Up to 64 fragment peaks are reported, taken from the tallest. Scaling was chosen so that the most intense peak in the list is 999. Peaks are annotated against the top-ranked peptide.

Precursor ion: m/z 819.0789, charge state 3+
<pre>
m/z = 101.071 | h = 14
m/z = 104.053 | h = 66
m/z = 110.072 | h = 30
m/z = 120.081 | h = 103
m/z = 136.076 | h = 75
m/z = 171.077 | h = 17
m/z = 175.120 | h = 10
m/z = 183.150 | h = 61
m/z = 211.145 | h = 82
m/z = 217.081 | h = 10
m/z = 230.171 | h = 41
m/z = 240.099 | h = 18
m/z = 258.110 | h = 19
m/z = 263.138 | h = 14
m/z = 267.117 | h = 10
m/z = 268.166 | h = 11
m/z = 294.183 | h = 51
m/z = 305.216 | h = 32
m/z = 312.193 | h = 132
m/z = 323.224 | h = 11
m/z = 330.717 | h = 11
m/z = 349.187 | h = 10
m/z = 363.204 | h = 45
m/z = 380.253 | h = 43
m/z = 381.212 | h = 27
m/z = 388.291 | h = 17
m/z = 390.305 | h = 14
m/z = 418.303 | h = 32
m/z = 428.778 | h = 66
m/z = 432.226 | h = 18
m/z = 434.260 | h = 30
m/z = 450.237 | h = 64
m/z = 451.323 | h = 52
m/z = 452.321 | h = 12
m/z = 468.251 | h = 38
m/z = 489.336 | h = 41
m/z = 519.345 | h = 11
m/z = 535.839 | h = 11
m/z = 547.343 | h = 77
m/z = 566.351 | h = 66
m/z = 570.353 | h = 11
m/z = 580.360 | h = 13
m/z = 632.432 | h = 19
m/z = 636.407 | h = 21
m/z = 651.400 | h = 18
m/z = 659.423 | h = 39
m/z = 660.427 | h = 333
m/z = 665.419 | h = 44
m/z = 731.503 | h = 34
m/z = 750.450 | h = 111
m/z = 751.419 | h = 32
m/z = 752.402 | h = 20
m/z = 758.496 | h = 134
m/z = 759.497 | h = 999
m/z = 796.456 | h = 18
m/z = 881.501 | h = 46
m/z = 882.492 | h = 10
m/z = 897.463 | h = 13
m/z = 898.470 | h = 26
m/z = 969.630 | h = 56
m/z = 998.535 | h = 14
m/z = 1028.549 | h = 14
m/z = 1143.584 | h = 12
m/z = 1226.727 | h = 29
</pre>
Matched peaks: y1+ +K[TMTpro] (451.323); y2+ +D (566.351); y3+ +V (665.419); y4+ +M (796.456); b1+ +[TMTpro]-I (418.303); b2+ +A (489.336); b3+ +F (636.407); b4+ +N (750.450); b5+ +M (881.501); b6+ +F (1028.549); b7+ +D (1143.584); a1+ (390.305); immonium M (104.053); immonium F (120.081); cleaved tag (305.216)
Candidate: [TMTpro]-IAFNMFDTDGNEMVDK[TMTpro] (0.99)
Mods: a TMTpro tag on the N-terminus and a TMTpro tag on K16 | Formula: C95[13C]14H169N21[15N]4O34S2 | Monoisotopic mass: 2454.2056 Da | Mass error: +3.8 ppm | Matched intensity: 19% | Cleavages seen: 11 of 15 | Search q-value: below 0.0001 | Taxon: Mus musculus | Precursor neutral mass: 2454.215 Da | Stretches of unproven order: T8-E12

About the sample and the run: The sample was prepared from Mus musculus. Conditions of this sample: material: medial prefrontal cortex. Digestion of the proteins employed trypsin. The spectra were recorded on Orbitrap Fusion Lumos.